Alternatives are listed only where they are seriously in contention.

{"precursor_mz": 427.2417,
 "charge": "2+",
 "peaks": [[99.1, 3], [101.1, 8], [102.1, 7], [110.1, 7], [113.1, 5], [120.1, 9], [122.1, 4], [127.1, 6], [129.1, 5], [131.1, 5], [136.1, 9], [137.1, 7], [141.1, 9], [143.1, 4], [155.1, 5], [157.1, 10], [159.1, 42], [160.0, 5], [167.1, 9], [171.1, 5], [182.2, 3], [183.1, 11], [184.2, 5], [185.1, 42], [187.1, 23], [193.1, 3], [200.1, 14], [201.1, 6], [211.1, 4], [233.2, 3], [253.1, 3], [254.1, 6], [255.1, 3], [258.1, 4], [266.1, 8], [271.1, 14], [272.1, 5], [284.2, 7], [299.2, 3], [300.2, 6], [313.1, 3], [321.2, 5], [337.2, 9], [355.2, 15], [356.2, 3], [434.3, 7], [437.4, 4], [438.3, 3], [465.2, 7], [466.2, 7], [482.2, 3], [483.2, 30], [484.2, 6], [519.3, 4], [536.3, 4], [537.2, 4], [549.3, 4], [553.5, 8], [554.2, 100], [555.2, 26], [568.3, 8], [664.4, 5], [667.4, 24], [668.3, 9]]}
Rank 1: DAIAQAVR(+10) [confident]
Modifications: a heavy SILAC label on R8; Molecular formula: C29[13C]6H62N8[15N]4O12; Mass error: -0.5 ppm; Bonds covered: 6 of 7; Neutral mass: 852.469 Da; Order not fixed by the main ion series: D1-A2
Explained peaks: y1 = 185.1, y2 = 284.2, y3 = 355.2, y4 = 483.2, y5 = 554.2, y6 = 667.4, b2 = 187.1, b3 = 300.2, y1-H2O = 167.1, y2-H2O = 266.1, y3-H2O = 337.2, y4-NH3 = 466.2, y5-NH3 = 537.2, b5-NH3 = 482.2, a2 = 159.1, y3 13C = 356.2, y4 13C = 484.2, y5 13C = 555.2, y6 13C = 668.3

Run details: Species of origin: Homo sapiens. What were the spectra measured on? Orbitrap Fusion. Fragment tolerance: 0.5 m/z.